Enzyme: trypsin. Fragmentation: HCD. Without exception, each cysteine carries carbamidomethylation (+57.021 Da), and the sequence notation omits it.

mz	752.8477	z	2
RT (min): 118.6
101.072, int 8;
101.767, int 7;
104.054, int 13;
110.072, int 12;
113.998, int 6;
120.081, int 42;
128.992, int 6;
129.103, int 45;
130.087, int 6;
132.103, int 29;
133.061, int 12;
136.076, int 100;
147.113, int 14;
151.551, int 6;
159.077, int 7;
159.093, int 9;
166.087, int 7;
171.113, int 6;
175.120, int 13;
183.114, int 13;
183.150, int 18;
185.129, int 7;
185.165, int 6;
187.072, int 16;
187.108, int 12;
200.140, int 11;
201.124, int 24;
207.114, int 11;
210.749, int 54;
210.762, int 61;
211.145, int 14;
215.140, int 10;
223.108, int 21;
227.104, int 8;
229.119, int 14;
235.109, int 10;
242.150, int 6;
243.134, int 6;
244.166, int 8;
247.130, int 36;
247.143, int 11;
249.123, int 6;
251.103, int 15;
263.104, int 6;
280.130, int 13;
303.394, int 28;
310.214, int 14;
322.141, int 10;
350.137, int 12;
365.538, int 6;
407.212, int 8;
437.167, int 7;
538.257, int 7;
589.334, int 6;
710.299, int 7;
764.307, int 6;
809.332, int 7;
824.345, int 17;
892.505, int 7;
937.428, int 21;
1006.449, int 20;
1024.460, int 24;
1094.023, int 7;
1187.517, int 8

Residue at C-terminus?
L/I (leucine or isoleucine).

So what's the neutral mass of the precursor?
Evaluating 2 × (m/z − 1.00728) gives 1503.681 Da.

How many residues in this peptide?
The peptide has 13 residues.

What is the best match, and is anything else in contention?
KFMMGDNISYADL
Certainty: 0.99
Alternatives: none found

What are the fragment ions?
104.054: imm. M | 120.081: imm. F | 132.103: y1 | 136.076: imm. Y | 229.119: y2-H2O | 247.130: y2 | 322.141: int(SYA) | 350.137: int(YAD) | 407.212: b3 | 437.167: int(SYAD) | 538.257: b4 | 710.299: b6 | 824.345: b7 | 937.428: b8 | 1006.449: b9-H2O | 1024.460: b9 | 1187.517: b10

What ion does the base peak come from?
What appears at m/z 136.076 is imm. Y, namely the immonium ion of tyrosine.